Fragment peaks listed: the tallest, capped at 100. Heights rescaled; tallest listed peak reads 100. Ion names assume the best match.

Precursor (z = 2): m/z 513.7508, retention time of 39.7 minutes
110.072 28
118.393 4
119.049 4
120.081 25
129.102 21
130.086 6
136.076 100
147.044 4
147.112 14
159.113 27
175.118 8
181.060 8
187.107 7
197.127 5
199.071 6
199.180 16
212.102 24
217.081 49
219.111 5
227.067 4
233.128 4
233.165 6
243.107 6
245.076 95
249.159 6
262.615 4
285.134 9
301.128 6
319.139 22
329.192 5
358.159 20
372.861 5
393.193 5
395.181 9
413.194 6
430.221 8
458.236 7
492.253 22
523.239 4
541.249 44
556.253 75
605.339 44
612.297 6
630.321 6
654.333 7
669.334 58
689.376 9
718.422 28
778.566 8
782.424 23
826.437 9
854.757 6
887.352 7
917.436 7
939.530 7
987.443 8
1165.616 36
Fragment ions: 175.118 y1, 393.193 y3, 556.253 y4, 669.334 y5, 782.424 y6, 245.076 b2, 358.159 b3, 329.192 y3-CH4SO, 492.253 y4-CH4SO, 605.339 y5-CH4SO, 718.422 y6-CH4SO, 227.067 b2-H2O, 217.081 a2, 136.076 imm. Y
Match: DELLYM[+15.9949]AR
Assignment confidence: confident, 99%
Theoretical neutral mass: 1025.4852 Da | Explained intensity: 53% | Bond coverage: 5 of 7 | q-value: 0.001 | Order taken from the database: D1-E2, M6-A7

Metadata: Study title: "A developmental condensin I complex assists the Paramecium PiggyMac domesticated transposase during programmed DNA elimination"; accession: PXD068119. This one is from Paramecium tetraurelia. Proteins were subjected to digestion with trypsin. Instrument: timsTOF Pro 2.